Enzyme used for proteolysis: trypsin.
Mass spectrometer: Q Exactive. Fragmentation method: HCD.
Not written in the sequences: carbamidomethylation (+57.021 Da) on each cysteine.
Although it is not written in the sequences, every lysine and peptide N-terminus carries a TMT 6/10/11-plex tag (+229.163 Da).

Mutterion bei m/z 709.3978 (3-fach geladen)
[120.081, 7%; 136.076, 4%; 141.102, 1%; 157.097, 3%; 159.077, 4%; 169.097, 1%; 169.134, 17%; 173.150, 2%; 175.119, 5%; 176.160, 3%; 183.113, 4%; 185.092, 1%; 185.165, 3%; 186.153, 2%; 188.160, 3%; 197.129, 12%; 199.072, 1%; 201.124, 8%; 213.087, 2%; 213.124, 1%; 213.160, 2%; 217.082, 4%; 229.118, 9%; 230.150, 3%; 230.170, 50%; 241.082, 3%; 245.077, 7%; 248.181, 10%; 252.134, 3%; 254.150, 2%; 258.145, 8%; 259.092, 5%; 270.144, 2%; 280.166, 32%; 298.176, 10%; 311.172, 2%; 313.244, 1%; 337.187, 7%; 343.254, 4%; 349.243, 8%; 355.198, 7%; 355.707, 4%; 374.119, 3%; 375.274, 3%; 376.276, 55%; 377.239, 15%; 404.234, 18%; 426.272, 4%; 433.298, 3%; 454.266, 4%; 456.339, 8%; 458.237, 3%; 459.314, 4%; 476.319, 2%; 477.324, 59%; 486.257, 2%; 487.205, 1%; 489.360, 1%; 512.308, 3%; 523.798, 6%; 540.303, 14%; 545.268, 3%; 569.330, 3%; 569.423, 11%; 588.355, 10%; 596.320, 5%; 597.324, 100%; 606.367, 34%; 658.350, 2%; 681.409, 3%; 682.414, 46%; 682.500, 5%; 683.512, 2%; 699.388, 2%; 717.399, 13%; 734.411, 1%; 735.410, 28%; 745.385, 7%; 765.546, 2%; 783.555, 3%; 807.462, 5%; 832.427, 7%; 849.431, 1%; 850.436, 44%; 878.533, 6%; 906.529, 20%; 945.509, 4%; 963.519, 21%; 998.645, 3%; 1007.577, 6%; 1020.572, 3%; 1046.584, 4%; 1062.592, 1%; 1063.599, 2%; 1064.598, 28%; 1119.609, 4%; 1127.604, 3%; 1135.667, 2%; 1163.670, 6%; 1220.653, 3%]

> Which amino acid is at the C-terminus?
K, lysine.

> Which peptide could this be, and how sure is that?
FYGIPVTGVLDEETK - high

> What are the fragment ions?
immonium F 120.081
immonium Y 136.076
GV internal 157.097
TG internal 159.077
PV-28 internal 169.134
VT-18 internal 183.113
VL-28 internal 185.165
PV internal 197.129
VT internal 201.124
VL internal 213.160
DE-28 internal 217.082
LD internal 229.118
tag ion 230.170
EE-18 internal 241.082
DE internal 245.077
VTG internal 258.145
EE internal 259.092
PVT-18 internal 280.166
PVT internal 298.176
a1 349.243
PVTG internal 355.198
DEE internal 374.119
y1 376.276
b1 377.239
PVTGV internal 454.266
y2-18 459.314
y2 477.324
LDEE internal 487.205
a2 512.308
b2 540.303
a3 569.330
y3-18 588.355
b3 597.324
y3 606.367
y4-18 717.399
y4 735.410
b5 807.462
y5-18 832.427
y5 850.436
a6 878.533
b6 906.529
y6-18 945.509
y6 963.519
b7 1007.577
b8-18 1046.584
y7 1062.592
precursor^2 1063.599
b8 1064.598
y8 1119.609
a9 1135.667
b9 1163.670
y9 1220.653

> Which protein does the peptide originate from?
Matrix metalloproteinase-15 (MMP15, P51511), residues 89 to 103.

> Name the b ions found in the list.
b1, b2, b3, b5, b6, b7, b8 and b9.

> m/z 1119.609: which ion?
At m/z 1119.609: y8, corresponding to the last 8 residues (GVLDEETK), charge 1+.